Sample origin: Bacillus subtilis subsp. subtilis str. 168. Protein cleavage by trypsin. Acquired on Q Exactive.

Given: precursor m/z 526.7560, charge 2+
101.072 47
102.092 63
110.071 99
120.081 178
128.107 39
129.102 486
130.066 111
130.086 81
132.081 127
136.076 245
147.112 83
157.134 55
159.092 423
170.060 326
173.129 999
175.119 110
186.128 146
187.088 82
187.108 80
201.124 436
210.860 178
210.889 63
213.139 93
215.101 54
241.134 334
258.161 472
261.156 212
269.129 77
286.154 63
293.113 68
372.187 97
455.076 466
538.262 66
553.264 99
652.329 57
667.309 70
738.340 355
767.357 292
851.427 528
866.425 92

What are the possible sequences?
WVDVYENK, very high, 99%

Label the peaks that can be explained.
mz,ion
129.102,y(1)-H2O
258.161,a(2)
159.092,immonium W
767.357,y(6)
136.076,immonium Y
261.156,y(2)
553.264,y(4)
372.187,y(3)-H2O
866.425,y(7)
147.112,y(1)
130.086,y(1)-NH3
286.154,b(2)
652.329,y(5)

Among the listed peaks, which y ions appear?
y1, y2, y4, y5, y6 and y7.